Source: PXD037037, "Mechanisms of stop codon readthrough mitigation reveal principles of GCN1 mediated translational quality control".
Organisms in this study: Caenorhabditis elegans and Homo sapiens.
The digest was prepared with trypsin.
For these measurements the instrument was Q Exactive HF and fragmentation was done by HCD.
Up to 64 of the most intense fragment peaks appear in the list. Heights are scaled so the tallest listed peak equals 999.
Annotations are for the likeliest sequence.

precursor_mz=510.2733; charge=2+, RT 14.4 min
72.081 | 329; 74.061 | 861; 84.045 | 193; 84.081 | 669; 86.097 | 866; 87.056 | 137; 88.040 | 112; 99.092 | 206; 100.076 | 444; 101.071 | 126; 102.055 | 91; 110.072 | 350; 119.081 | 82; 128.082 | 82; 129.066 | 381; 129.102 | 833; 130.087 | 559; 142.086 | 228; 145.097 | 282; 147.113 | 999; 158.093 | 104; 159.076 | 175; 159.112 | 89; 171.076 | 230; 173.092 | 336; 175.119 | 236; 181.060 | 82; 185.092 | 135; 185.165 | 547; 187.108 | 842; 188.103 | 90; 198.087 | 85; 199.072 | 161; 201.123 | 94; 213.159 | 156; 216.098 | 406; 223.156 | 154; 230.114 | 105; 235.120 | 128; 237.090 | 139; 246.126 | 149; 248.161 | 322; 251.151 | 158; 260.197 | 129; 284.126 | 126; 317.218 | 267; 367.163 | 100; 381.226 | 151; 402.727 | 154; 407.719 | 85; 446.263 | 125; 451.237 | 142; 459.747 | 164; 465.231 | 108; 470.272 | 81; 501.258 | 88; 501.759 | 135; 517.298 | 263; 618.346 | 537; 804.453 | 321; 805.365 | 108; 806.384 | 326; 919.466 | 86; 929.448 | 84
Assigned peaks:
| m/z | ion |
|---|---|
| 74.061 | a1 |
| 84.045 | Imm-E-H2O |
| 84.081 | Imm-K-NH3 |
| 86.097 | Imm-L/I |
| 87.056 | Imm-N |
| 102.055 | Imm-E |
| 129.102 | y1-H2O |
| 130.087 | y1-NH3 |
| 147.113 | y1 |
| 188.103 | a2 |
| 198.087 | b2-H2O |
| 199.072 | b2-NH3 |
| 216.098 | b2 |
| 260.197 | y2 |
| 317.218 | y3 |
| 402.727 | y7²⁺ |
| 446.263 | y4 |
| 451.237 | y8-NH3²⁺ |
| 459.747 | y8²⁺ |
| 501.759 | precursor-NH3²⁺ |
| 517.298 | y5 |
| 618.346 | y6 |
| 804.453 | y7 |
Possible peptides: {"TNK(+58.01)TAEGLK": "favoured"}
Measured neutral mass: 1018.532 Da